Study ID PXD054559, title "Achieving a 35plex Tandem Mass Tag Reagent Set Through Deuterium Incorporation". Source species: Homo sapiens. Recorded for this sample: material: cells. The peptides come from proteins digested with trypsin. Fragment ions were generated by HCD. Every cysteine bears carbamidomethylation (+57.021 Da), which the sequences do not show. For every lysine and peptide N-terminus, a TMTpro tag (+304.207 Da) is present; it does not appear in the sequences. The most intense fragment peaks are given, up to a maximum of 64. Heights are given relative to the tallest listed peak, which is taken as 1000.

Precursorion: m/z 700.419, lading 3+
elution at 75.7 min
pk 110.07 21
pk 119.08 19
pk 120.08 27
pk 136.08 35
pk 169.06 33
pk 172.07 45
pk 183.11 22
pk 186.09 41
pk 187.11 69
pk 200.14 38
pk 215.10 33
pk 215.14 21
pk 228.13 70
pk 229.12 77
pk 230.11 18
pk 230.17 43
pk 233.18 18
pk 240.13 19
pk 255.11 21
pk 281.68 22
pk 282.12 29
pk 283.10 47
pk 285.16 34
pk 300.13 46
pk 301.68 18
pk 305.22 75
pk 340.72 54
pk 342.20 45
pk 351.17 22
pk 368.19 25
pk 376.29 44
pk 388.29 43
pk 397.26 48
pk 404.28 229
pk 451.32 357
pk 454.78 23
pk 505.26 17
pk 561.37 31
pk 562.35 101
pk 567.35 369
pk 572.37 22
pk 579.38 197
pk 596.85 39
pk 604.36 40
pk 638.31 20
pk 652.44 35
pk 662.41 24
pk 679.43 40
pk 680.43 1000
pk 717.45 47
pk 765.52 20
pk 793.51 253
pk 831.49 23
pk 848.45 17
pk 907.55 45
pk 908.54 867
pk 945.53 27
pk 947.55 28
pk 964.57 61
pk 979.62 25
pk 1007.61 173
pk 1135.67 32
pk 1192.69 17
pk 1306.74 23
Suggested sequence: VYLLDVQGNITQK (very strong)
Modifications: only the fixed ones
Molecular formula: C83[13C]14H161N19[15N]4O27
Monoisotopic mass: 2098.2283 Da
Share of listed intensity explained: 87%
Cleavages seen: 12 of 12
Measured neutral mass: 2098.235 Da
Order not shown by the fragments: none
Peak assignments:
| m/z | ion |
|---|---|
| 451.32 | y1 |
| 579.38 | y2 |
| 340.72 | y3²⁺ |
| 397.26 | y4²⁺ |
| 907.55 | y5 |
| 964.57 | y6 |
| 404.28 | b1 |
| 567.35 | b2 |
| 680.43 | b3 |
| 793.51 | b4 |
| 908.54 | b5 |
| 1007.61 | b6 |
| 1135.67 | b7 |
| 1192.69 | b8 |
| 1306.74 | b9 |
| 561.37 | y2-H2O |
| 562.35 | y2-NH3 |
| 281.68 | y2-NH3²⁺ |
| 947.55 | y6-NH3 |
| 662.41 | b3-H2O |
| 376.29 | a1 |
| 652.44 | a3 |
| 765.52 | a4 |
| 979.62 | a6 |
| 172.07 | internal GN |
| 186.09 | internal QG |
| 187.11 | internal DV-CO |
| 200.14 | internal VQ-CO |
| 215.10 | internal DV |
| 215.14 | internal IT |
| 228.13 | internal VQ |
| 229.12 | internal LD |
| 230.11 | internal TQ |
| 285.16 | internal VQG |
| 300.13 | internal QGN |
| 342.20 | internal LLD |
| 505.26 | internal YLLD |
| 136.08 | immonium Y |
| 305.22 | cleaved tag |